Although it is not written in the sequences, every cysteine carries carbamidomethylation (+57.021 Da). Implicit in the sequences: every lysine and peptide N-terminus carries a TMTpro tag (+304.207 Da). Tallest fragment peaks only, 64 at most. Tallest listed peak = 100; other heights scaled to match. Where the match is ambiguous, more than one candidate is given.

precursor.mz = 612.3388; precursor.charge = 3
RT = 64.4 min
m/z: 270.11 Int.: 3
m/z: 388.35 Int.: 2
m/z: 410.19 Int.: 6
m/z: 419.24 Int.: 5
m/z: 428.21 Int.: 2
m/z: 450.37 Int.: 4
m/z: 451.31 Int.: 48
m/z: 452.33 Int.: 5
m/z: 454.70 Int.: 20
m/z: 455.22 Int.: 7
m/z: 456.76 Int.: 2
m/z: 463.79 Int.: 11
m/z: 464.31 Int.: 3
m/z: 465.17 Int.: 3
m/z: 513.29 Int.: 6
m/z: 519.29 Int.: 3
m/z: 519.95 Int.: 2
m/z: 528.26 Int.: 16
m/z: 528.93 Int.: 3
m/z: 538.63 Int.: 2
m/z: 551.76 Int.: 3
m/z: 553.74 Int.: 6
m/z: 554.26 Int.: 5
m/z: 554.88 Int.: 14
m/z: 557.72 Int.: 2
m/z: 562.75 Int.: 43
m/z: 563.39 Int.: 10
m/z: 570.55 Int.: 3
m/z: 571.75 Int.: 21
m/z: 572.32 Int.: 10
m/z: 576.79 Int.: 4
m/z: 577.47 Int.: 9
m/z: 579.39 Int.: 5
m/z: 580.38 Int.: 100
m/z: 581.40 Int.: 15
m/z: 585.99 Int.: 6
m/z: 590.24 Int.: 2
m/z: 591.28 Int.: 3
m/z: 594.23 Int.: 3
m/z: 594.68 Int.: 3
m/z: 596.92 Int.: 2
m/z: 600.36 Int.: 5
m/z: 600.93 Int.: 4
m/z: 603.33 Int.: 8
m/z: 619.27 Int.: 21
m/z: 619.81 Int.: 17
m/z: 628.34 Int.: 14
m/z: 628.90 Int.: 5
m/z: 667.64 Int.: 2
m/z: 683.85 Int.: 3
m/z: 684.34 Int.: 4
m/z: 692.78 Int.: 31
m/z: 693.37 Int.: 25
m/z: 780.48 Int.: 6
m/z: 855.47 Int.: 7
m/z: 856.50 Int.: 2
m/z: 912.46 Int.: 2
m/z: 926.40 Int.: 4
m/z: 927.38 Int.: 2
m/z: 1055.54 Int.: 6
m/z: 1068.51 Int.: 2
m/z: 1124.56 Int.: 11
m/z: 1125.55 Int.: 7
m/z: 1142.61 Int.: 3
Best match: TFNSTAESLEK
Chance of being right: 99%
Other candidates: nothing close
Modifications: only the fixed ones; Molecular formula: C68[13C]14H133N15[15N]4O27; Theoretical neutral mass: 1833.9969 Da; Mass error: -1.3 ppm; Intensity explained: 65%; Backbone bonds with an ion: 6 of 10; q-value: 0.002; Species: Streptomyces formicae
Interpreted peaks: b5++ 428.21, y1 451.31, y1 iso1 452.33, b6++ 463.79, b7-H2O++ 519.29, b7++ 528.26, b8-H2O++ 562.75, b8++ 571.75, y2 580.38, y2 iso1 581.40, b9-H2O++ 619.27, b9++ 628.34, b10++ 692.78, y3 693.37, y4 780.48, b5 855.47, b5 iso1 856.50, b6 926.40, b6 iso1 927.38, b7 1055.54, b8-H2O 1124.56, b8 1142.61

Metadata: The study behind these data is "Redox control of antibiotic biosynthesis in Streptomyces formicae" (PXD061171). The sample originates from Streptomyces formicae. Sample details: material: whole-cell biomass; medium: SFM agar; time: 5 days growth. Protein cleavage by trypsin. Fragmentation was carried out by CID, with Orbitrap Eclipse as the instrument. Fragment tolerance: 0.5 m/z.